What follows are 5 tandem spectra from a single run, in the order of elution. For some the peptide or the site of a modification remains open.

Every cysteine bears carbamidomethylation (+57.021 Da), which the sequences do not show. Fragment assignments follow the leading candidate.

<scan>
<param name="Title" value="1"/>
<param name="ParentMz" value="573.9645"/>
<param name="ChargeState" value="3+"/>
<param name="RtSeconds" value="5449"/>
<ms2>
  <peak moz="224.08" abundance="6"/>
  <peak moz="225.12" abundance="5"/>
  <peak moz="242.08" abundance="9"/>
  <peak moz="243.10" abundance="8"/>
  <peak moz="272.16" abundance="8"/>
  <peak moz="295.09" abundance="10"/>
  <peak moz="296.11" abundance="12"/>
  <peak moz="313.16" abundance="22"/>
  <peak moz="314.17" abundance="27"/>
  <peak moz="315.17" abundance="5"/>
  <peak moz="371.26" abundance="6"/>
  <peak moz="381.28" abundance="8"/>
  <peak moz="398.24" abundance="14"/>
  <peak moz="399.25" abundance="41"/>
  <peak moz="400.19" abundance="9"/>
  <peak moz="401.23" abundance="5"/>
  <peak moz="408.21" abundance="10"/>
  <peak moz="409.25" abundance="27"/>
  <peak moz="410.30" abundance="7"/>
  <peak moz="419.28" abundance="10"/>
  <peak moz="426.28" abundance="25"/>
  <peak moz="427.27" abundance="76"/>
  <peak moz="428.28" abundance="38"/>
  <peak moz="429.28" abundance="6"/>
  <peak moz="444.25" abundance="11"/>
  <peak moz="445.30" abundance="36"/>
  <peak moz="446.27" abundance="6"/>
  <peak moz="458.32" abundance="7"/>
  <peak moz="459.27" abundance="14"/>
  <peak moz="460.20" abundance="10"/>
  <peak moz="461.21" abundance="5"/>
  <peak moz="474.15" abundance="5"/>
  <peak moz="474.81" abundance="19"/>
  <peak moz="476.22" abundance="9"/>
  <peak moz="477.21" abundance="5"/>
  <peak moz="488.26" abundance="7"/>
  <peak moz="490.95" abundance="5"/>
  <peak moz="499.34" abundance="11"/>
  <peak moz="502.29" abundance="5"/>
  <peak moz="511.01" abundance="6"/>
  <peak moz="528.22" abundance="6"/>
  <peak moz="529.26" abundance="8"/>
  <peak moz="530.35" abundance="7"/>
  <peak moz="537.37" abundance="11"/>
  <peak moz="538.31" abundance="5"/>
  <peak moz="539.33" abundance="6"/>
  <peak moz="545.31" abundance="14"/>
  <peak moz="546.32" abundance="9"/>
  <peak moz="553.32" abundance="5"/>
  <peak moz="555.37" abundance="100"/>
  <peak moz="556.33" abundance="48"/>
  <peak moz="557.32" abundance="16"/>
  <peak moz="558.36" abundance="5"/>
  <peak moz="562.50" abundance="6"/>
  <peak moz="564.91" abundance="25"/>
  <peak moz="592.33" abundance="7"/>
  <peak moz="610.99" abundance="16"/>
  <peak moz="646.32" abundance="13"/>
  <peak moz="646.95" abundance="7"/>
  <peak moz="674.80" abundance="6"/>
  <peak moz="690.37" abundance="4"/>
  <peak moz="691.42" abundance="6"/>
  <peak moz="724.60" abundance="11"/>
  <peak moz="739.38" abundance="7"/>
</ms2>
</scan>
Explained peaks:
y2 +PR	272.16
y3 +V	371.26
y5 +AG	499.34
y10++	490.95
b5	592.33
b6 +F	739.38
b11++	610.99
b12++ +A	646.32
b14++ +GV	724.60
b8-H2O++	445.30
Best candidate: YEADIFPALEAAGVPR as its M+1 isotope (confidence 80%); alternatively none of these (confidence 20%)

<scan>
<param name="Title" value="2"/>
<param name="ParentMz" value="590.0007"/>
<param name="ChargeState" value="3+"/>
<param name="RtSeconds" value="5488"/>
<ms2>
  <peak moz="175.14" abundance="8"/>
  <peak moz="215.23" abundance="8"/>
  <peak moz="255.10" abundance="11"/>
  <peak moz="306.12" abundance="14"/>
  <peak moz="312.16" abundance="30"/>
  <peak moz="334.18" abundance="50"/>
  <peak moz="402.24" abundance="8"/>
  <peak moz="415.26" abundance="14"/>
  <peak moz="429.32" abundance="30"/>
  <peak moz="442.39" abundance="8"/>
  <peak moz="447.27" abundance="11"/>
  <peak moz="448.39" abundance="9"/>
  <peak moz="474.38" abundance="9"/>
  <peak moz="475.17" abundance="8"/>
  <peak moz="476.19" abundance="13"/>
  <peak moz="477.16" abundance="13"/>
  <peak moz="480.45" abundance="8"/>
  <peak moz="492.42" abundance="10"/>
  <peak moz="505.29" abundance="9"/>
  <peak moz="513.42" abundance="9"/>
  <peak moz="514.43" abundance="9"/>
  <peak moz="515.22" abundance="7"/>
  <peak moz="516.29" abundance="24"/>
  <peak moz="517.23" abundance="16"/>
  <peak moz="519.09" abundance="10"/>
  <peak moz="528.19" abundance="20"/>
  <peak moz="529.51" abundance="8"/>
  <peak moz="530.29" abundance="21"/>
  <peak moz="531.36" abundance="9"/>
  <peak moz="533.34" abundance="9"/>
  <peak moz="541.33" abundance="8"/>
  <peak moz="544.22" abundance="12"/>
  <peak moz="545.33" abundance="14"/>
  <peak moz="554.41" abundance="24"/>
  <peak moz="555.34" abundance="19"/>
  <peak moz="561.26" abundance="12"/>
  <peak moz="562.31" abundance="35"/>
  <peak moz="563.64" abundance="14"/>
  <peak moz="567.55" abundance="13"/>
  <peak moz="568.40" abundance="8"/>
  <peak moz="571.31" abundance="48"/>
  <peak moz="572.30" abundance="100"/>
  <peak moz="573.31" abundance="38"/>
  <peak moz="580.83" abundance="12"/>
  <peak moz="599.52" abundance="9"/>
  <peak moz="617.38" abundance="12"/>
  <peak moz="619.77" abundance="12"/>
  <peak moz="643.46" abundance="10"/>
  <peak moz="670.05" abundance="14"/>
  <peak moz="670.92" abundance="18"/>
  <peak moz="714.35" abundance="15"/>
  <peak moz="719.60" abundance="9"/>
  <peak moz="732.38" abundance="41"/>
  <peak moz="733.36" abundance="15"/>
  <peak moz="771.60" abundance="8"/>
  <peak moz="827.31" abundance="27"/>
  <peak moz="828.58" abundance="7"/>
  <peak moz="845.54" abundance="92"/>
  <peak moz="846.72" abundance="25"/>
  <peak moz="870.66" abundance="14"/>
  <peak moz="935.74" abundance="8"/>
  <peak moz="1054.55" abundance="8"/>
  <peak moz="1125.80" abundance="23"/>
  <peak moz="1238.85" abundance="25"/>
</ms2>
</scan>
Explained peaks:
y4	429.32
y4++	215.23
y5 +T	530.29
y6 +I	643.46
y7 +A	714.35
y15++	771.60
b8	870.66
b9++ +L	492.42
b10 +A	1054.55
b10++	528.19
b11 +A	1125.80
b11++	563.64
b12 +I	1238.85
b16++	827.31
b10-H2O++	519.09
b11-H2O++	554.41
y5 iso1	531.36
Best candidate: ILESAVEQLAAITGQKP (confidence 90%)
Chemical formula: C78H134N20O26
Bond coverage: 8 of 16
Protein's organism: Myxococcus xanthus
Order taken from the database: E3-Q8, G14-K16

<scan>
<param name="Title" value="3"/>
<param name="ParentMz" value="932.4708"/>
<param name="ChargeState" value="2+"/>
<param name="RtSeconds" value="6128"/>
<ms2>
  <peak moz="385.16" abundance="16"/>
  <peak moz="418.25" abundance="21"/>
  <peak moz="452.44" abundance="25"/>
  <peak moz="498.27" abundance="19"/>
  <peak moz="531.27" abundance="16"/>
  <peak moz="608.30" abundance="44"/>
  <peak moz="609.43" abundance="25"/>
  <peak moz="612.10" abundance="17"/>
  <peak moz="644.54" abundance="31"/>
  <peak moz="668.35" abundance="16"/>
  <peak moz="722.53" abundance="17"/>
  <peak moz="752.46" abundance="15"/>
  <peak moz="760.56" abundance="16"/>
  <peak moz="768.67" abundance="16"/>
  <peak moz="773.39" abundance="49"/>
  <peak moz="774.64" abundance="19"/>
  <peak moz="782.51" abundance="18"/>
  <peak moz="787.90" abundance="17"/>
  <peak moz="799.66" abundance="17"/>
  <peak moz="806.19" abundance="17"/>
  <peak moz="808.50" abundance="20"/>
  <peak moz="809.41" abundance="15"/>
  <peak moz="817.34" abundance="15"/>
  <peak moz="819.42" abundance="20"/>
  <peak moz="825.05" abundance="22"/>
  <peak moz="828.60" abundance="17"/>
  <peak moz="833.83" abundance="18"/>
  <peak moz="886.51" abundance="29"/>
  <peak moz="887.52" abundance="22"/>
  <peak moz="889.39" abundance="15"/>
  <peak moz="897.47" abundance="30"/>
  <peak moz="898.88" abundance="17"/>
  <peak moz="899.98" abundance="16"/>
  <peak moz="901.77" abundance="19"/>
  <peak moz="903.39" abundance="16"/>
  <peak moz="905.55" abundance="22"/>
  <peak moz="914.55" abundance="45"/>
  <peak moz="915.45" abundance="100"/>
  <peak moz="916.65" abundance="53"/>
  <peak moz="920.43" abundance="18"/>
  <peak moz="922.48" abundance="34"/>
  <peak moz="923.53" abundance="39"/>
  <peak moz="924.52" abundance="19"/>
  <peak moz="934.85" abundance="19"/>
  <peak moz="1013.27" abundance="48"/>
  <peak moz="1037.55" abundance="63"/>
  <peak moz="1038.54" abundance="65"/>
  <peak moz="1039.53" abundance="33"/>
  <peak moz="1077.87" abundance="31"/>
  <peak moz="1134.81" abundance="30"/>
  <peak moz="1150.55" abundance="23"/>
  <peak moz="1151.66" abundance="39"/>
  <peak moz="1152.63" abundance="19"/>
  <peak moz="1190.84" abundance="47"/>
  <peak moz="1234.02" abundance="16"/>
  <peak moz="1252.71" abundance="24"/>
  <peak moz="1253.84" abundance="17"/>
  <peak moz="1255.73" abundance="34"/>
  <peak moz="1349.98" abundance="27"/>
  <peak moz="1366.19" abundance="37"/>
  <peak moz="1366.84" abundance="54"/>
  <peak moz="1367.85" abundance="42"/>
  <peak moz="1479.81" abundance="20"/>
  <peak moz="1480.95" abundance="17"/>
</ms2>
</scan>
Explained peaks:
y6	722.53
y9 +DSN	1038.54
y10 +I	1151.66
y11 +T	1252.71
y12 +N	1366.84
y13 +I	1479.81
b3 +TPW	385.16
b4 +I	498.27
b11	1255.73
y7-NH3	819.42
y8-H2O	905.55
b7-H2O	808.50
y9 iso1	1039.53
y10 iso1	1152.63
y11 iso1	1253.84
y12 iso1	1367.85
y13 iso1	1480.95
Best candidate: TPWINTIDSNIGVN(+0.98)YR (confidence 50%); alternatively TPWINTIDSN(+0.98)IGVNYR (confidence 30%); alternatively none of these (confidence 20%)
The fragments leave the site open.

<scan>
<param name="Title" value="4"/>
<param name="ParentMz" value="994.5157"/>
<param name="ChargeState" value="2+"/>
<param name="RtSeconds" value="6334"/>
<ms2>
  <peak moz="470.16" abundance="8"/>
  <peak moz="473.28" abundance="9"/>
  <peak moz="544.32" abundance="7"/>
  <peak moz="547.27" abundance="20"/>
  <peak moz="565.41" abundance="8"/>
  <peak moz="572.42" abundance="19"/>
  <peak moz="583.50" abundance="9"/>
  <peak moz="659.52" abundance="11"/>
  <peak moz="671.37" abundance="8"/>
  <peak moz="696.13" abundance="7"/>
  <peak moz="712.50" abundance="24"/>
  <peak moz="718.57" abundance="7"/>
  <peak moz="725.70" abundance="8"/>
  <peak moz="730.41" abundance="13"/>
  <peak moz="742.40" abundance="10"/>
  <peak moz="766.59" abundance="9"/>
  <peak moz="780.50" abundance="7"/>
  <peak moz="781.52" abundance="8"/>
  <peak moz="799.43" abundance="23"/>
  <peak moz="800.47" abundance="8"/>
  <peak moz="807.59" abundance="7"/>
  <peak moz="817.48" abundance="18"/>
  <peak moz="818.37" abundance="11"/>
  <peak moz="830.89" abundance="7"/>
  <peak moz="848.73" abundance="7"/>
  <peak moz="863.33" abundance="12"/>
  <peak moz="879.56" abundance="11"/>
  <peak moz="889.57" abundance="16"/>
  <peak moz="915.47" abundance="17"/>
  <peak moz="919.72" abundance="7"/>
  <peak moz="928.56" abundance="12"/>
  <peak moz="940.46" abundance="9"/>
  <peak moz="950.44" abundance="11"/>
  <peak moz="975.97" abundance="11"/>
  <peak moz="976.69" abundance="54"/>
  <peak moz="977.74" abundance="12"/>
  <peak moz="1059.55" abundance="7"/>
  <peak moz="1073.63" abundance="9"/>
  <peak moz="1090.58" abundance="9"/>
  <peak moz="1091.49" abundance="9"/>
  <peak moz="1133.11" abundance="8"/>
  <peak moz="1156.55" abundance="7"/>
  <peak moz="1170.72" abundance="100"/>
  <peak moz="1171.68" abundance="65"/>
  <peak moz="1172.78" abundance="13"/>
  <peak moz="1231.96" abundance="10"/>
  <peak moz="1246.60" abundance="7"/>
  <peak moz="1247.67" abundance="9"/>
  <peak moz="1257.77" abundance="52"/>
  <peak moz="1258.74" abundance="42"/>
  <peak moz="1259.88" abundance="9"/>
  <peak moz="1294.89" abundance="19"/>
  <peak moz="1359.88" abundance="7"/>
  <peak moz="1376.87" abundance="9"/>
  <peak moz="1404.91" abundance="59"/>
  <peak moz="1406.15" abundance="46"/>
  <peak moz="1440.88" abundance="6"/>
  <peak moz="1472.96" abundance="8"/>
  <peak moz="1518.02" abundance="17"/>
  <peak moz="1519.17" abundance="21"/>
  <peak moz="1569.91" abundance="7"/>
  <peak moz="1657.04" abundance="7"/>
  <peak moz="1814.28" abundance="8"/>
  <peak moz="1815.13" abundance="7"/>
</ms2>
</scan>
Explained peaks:
y9++	473.28
y10 +K	1073.63
y12 +IA	1257.77
y13 +F	1404.91
b6	583.50
b11	1156.55
y9-NH3	928.56
b6-H2O	565.41
b15-H2O	1569.91
b7-H2O or y7-H2O	712.50
y7 or b7	730.41
y12 iso1	1258.74
Best candidate: EPGALDFIAKNTSWGAGPR as its M+1 isotope (confidence 40%); alternatively none of these (confidence 60%)

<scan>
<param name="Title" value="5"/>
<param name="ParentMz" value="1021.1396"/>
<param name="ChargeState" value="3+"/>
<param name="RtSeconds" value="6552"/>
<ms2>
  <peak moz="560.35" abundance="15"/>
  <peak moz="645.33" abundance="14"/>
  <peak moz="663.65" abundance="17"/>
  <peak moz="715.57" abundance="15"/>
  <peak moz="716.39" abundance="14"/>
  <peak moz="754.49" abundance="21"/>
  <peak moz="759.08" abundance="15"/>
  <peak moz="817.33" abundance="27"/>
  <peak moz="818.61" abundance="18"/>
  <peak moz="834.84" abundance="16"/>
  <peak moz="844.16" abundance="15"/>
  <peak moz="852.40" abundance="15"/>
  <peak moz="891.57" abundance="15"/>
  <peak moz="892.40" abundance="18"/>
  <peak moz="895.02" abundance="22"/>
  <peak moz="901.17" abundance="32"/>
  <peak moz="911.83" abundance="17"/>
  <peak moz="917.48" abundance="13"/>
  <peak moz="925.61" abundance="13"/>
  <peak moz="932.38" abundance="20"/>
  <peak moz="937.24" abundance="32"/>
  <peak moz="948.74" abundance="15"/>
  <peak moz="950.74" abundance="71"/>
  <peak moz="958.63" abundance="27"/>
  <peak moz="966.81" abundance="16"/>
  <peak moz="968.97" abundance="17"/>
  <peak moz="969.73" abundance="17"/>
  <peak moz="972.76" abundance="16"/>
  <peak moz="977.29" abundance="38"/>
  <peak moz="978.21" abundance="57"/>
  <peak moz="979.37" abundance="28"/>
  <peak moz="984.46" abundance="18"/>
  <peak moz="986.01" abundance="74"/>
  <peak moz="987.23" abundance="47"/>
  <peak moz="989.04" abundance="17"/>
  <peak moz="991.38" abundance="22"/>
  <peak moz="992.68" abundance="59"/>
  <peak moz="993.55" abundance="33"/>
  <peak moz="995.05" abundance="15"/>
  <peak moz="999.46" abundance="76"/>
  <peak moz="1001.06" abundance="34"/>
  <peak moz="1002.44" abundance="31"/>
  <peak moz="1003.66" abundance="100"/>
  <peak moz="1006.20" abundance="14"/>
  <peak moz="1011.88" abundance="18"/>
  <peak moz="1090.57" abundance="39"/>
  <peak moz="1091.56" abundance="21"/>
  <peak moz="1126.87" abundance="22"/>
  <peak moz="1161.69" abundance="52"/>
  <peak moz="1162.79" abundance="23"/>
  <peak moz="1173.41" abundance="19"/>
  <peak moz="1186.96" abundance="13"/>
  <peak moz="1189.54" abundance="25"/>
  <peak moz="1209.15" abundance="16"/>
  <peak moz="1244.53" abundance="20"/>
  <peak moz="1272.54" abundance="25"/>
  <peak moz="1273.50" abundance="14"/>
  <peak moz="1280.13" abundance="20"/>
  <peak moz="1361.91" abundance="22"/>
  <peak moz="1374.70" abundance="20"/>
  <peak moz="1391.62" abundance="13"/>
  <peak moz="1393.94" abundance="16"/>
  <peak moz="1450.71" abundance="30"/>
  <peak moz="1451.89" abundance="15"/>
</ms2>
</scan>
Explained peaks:
y6	645.33
y8 +TA	817.33
y9 +D	932.38
y11 +AS	1090.57
y12 +A	1161.69
y14 +NV	1374.70
y18++	895.02
y27+++	937.24
b16++	901.17
b17++ +V	950.74
b22++	1173.41
b23++ +A	1209.15
b24++ +A	1244.53
b25++ +A	1280.13
y11 iso1	1091.56
y12 iso1	1162.79
Best candidate: DHGFCHAN(+0.98)DFAPAFVNVAASDTAAANTIR (confidence 55%); alternatively DHGFCHANDFAPAFVNVAASDTAAANTIR as its M+1 isotope (confidence 25%); alternatively none of these (confidence 20%)
Either deamidation, or the instrument picked a heavier isotope.

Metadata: Sample origin: Myxococcus xanthus DK 1622. Proteomics of Myxococcus xanthus colony boundaries formed between wild-type DK1622 and the incompatible immunity mutant ΔMXAN_0049 on agar plates. Cells from the boundary zone are compared with cells from non-boundary interaction zones (DK1622 against DK1622 and ΔMXAN_0049 against ΔMXAN_0049), with three biological replicates each. Colony cells at interaction zone scraped from CTT agar, sonicated in PBS, reduced/alkylated, filter desalted, trypsin in-solution digest, ZipTip C18; nano-LC C18 (Reprosil) 120 min gradient, LTQ Orbitrap Velos Pro, DDA top10 CID. Recorded for this sample: strain: DK1622; material: colony cells from interaction zone; medium: CTT agar (1.5%); pairing: wild type with wild type (non-boundary); genotype: wild type. The enzyme used for digestion was trypsin. Data were collected with CID fragmentation on LTQ Orbitrap Velos. Expect fragment mass errors of up to 0.5 m/z.